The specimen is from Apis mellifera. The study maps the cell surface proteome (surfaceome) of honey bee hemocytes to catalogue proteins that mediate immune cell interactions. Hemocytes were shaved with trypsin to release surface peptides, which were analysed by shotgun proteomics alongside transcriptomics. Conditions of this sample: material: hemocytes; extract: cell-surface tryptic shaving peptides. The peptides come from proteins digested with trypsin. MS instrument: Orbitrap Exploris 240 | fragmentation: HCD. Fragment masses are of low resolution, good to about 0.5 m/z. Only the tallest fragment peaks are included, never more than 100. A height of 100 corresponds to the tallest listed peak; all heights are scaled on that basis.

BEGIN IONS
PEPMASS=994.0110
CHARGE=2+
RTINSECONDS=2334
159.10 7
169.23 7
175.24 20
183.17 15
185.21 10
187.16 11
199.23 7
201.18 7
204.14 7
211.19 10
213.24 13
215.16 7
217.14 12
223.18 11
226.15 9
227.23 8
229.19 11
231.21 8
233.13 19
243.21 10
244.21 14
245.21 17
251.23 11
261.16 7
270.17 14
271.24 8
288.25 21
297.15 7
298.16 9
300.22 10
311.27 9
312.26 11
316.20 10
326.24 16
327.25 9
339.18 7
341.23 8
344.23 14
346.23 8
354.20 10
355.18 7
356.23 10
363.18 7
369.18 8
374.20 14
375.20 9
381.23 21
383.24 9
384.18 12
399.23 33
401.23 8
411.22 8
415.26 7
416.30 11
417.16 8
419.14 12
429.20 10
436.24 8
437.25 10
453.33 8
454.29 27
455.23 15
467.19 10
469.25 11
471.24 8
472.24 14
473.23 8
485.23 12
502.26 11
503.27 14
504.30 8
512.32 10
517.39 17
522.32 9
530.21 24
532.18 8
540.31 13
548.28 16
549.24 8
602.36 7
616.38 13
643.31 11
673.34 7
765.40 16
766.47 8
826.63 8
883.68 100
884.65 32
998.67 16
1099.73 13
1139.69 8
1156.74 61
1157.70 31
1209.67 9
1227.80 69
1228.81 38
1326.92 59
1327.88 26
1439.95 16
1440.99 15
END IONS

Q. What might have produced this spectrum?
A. EGETMIVAGTDGPIVTQIR
P(correct): 0.99

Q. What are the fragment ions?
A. 883.68 y8, 1227.80 y12, 1156.74 y11, 1326.92 y13, 1228.81 y12 13C, 399.23 b4-H2O, 884.65 y8 13C, 1157.70 y11 13C, 1327.88 y13 13C, 530.21 b5-H2O, 288.25 a3 or y2, 175.24 y1, 517.39 y4, 1439.95 y14, 998.67 y9, 548.28 b5, 1440.99 y14 13C, 616.38 y5, 1099.73 y10, 187.16 b2, 643.31 b6-H2O, 416.30 y3, 316.20 b3, 298.16 b3-H2O, 826.63 y7, 1139.69 y11-NH3, 549.24 b5 13C, 169.23 b2-H2O, 159.10 a2